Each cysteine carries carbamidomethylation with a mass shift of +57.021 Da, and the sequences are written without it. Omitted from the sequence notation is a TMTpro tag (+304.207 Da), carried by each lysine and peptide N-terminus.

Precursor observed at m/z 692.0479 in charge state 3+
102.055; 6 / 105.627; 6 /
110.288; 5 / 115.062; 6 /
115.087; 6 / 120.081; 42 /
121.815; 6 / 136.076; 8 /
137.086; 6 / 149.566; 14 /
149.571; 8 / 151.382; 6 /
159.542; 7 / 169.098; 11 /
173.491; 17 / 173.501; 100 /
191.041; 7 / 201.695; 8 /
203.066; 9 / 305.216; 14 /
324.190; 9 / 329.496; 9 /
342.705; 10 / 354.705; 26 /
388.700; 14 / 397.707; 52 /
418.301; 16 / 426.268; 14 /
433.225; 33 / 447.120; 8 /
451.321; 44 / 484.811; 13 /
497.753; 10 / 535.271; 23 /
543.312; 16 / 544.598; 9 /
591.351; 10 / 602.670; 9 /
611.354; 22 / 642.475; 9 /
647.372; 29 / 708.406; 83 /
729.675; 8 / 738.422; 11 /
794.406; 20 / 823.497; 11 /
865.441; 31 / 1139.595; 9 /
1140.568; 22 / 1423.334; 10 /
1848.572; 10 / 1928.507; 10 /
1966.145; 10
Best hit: VADGM[Oxidation]AFGALLPCK
Probability: 99%
Close rivals: n/a
Formula: C80[13C]14H154N18[15N]4O25S2
Theoretical neutral mass: 2073.1248 Da
Precursor mass error: -1.4 ppm
Backbone bonds with an ion: 7 of 13
Protein match: Poly [ADP-ribose] polymerase 1 (Parp1, P11103)
Protein's organism: Mus musculus
Stretches of unproven order: V1-G4, F7-A9
Assigned peaks: 120.08 (imm(F)) | 305.22 (whole tag) | 354.71 (y3++) | 451.32 (y1) | 611.35 (y2) | 647.37 (b4) | 708.41 (y3) | 794.41 (b5) | 865.44 (b6) | 1140.57 (b9)

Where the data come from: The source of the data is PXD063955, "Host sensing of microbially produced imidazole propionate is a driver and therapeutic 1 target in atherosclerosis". The sample comes from Mus musculus. The digestion used trypsin. Recorded with HCD fragmentation (instrument: Orbitrap Fusion).